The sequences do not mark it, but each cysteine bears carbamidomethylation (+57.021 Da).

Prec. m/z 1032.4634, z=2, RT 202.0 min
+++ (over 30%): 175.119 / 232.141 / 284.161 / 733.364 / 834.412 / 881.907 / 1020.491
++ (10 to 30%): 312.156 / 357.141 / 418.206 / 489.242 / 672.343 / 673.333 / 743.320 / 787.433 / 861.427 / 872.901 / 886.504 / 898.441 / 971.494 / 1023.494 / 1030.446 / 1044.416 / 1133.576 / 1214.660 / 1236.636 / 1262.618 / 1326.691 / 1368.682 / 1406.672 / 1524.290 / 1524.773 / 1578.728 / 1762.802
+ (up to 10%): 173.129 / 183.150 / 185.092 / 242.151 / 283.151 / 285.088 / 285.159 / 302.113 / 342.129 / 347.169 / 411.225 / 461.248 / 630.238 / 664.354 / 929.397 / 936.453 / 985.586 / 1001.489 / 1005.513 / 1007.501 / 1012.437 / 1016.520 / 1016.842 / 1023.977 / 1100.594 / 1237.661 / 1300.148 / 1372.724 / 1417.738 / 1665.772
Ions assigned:
y1 +R	175.119
y2 +G	232.141
y3 +D	347.169
y4 +A	418.206
y5 +A	489.242
y7 +PF	733.364
y8 +T	834.412
y9 +W	1020.491
y10 +L	1133.576
y11 +E	1262.618
y13 +GS	1406.672
y15 +GD	1578.728
y17 +PS	1762.802
y17 2+	881.907
b2 +WD	302.113
y17-H2O 2+	872.901
int PS	185.092
int DPSG	357.141
Best match: WDPSGDGSELWTPFAADGR
Assignment confidence: near certain, 99%
Other possibilities: none found
Modified residues: none
Theoretical neutral mass: 2062.9021 Da
Precursor mass error: +4.9 ppm
Matched intensity: 51%
Cleavages seen: 13 of 18
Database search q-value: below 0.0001
Observed mass: 2062.912 Da

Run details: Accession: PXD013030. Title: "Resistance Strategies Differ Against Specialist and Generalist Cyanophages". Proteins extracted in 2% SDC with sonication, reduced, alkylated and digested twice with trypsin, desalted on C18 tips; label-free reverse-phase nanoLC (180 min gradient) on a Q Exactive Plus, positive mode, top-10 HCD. Conditions of this sample: organism: Synechococcus; treatment: cyanophage infection. Enzyme used for proteolysis: trypsin. The fragmentation method was HCD.